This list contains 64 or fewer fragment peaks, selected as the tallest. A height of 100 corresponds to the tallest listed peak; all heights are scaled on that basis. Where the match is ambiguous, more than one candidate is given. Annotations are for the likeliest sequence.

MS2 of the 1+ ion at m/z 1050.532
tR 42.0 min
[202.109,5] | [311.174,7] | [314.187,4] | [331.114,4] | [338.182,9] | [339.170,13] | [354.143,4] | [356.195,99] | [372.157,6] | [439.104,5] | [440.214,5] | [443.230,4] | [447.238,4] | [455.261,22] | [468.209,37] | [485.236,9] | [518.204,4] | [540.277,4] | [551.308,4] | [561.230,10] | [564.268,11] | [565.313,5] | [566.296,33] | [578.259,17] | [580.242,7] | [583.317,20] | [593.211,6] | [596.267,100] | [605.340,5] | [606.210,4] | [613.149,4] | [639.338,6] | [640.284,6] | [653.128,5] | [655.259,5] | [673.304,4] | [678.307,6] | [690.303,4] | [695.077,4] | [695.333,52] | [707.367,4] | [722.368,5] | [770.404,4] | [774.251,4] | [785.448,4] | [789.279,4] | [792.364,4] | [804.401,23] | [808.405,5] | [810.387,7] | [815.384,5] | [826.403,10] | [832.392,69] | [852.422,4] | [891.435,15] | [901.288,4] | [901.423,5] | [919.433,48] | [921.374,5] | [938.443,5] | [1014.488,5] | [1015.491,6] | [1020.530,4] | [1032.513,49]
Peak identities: [(311.174, "a3"), (338.182, "y3-H2O"), (339.170, "b3"), (354.143, "internal NEQ-H2O"), (356.195, "y3"), (372.157, "internal NEQ"), (440.214, "a4"), (455.261, "y4"), (468.209, "b4"), (485.236, "internal LNEQ"), (565.313, "y5-H2O"), (566.296, "y5-NH3"), (578.259, "b5-H2O"), (583.317, "y5"), (596.267, "b5"), (678.307, "b6-NH3"), (695.333, "b6"), (804.401, "a7"), (808.405, "y7-H2O"), (815.384, "b7-NH3"), (826.403, "y7"), (832.392, "b7"), (891.435, "a8"), (901.423, "b8-H2O"), (919.433, "b8"), (1032.513, "prec-H2O")]
Best match: [-17.0265]-QLNEQVHSL
Probability correct: 0.99
Molecular formula: C45H71N13O16
From protein: Microtubule-associated protein RP/EB family member 2 (MAPRE2, Q15555)
Position in protein: 246-254
Organism: Homo sapiens
Order not fixed by the main ion series: Q1-L2

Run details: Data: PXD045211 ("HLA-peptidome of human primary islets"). Sample organism: Homo sapiens. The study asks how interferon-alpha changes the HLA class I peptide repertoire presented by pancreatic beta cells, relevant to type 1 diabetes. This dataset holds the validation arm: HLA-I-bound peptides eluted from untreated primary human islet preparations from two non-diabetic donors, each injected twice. Sample conditions: material: pancreatic islets; clinical group: non-diabetic donor; treatment: none (untreated); extract: HLA class I-bound peptides (W6/32 immunoprecipitation). The spectra come from peptides that were not subjected to protease digestion. The experiment used timsTOF SCP as its mass spectrometer.